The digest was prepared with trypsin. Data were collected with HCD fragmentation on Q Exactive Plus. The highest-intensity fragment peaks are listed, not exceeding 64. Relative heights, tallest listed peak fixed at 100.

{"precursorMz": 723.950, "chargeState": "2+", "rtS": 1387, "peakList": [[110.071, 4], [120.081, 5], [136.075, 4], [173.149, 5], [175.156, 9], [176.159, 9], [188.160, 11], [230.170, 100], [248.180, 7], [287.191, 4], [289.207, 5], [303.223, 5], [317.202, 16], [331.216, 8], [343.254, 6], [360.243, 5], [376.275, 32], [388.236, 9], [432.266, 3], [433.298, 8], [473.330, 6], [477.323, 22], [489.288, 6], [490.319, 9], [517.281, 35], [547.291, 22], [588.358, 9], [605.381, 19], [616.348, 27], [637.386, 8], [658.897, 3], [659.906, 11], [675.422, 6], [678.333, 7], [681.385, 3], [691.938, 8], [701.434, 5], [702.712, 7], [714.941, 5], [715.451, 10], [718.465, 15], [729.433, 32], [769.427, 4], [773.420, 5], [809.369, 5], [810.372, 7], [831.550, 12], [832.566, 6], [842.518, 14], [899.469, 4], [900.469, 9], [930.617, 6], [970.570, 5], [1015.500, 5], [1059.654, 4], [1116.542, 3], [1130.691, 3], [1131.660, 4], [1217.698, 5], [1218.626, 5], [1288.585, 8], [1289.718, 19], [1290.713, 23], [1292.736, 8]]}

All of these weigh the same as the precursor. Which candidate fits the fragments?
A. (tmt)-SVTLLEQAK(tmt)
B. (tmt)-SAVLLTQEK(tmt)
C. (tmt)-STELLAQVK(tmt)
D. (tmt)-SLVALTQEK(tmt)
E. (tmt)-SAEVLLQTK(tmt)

Final answer: E, (tmt)-SAEVLLQTK(tmt). Matched b and y ions per candidate: 3 for A, 5 for B, 4 for C, 3 for D and 15 for E.

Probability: 0.99
Peak labels: 230.17 (whole tag); 289.21 (a1); 317.20 (b1); 360.24 (a2); 376.28 (y1); 388.24 (b2); 477.32 (y2); 489.29 (a3); 517.28 (b3); 588.36 (y3-NH3); 605.38 (y3); 616.35 (b4); 701.43 (y4-NH3); 714.94 (precursor-H2O++); 718.47 (y4); 729.43 (b5); 831.55 (y5); 842.52 (b6); 930.62 (y6); 970.57 (b7); 1059.65 (y7); 1130.69 (y8)
Probable co-eluting peptide: (tmt)-TTDMMFGGK(tmt)/2 at m/z 723.38, with 432.27 (b2); 433.30 (y2); 490.32 (y3); 547.29 (b3); 637.39 (y4); 678.33 (b4); 809.37 (b5); 899.47 (y6)